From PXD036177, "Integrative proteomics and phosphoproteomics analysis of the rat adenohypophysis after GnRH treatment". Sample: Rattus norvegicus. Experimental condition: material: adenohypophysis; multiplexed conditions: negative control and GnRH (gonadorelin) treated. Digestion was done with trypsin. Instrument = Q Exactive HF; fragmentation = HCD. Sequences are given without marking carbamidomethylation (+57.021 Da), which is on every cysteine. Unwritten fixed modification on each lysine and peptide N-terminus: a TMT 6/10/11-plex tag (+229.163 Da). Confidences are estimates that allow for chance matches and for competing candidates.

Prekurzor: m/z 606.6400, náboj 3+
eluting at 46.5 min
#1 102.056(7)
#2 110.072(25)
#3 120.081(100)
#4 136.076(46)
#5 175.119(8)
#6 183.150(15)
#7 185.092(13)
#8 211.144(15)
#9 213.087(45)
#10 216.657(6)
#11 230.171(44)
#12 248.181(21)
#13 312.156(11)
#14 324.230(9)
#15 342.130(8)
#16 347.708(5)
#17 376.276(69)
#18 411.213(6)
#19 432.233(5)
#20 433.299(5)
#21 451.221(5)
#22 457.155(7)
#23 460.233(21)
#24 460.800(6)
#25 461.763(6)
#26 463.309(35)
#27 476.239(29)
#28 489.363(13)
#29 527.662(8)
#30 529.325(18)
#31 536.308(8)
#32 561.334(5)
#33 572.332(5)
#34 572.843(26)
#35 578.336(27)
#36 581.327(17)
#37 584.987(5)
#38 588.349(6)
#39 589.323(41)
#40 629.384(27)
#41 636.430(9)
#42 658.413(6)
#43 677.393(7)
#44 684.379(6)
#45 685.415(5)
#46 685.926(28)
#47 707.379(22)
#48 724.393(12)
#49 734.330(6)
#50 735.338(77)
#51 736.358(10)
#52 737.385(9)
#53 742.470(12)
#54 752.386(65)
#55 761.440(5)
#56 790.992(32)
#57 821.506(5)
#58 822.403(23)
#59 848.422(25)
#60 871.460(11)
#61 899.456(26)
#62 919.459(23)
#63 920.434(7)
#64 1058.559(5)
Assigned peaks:
376.276	y(1) +K
463.309	y(2) +S
578.336	y(3) +D
707.379	y(4) +E
822.403	y(5) +D
919.459	y(6) +P
460.233	y(6)++
476.239	b(2) +MD
589.323	b(3) +I
752.386	b(4) +Y
899.456	b(5) +F
724.393	a(4)
871.460	a(5)
185.092	int PD-CO
213.087	int PD
342.130	int PDE
457.155	int PDED
102.056	immonium E
120.081	immonium F
136.076	immonium Y
230.171	intact tag
Shortlist: {"MDIYFPDEDSK": 0.99}
Modified residues: only the fixed ones | Formula: C76[13C]8H126N14[15N]2O26S | Precursor mass error: +1.2 ppm | Bond coverage: 9 of 10 | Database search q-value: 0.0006 | Organism: Rattus norvegicus | Precursor neutral mass: 1816.898 Da | Stretches of unproven order: M1-D2